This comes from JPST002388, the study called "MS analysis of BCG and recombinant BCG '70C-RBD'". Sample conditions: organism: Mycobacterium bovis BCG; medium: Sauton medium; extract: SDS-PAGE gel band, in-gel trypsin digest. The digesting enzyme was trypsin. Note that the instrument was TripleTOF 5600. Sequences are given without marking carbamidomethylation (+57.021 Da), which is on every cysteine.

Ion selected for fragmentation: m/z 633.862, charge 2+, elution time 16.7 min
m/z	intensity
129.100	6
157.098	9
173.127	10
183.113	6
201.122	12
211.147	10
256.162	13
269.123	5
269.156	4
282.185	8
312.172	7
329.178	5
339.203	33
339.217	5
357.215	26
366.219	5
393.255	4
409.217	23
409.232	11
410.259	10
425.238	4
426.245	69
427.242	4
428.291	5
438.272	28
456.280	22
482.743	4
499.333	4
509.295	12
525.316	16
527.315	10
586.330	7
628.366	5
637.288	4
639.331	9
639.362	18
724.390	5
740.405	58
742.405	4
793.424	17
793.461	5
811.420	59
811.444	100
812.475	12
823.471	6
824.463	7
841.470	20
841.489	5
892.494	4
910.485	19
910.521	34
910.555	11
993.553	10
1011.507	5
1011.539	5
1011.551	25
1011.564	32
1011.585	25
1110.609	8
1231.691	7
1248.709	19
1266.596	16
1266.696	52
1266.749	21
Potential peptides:
1) GVVTVATNVPGPR, probability 0.99
Formula: C55H95N17O17
Matched intensity: 60%
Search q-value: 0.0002
Order not shown by the fragments: G1-V2, P10-R13
Annotated peaks: a2 129.100 | b2 157.098 | internal VT-CO 173.127 | internal VT-H2O 183.113 | internal VT 201.122 | b3 256.162 | y3-NH3 312.172 | b4-H2O 339.203 | b4 357.215 | y4-NH3 409.217 | y4 426.245 | b5-H2O 438.272 | b5 456.280 | y5 525.316 | b6 527.315 | b7 628.366 | y6 639.362 | b8-H2O 724.390 | y7 740.405 | b8 742.405 | y8-H2O 793.424 | y8 811.444 | b9-H2O 823.471 | b9-NH3 824.463 | b9 841.470 | y9-H2O 892.494 | y9 910.521 | y10-H2O 993.553 | y10 1011.564 | y11 1110.609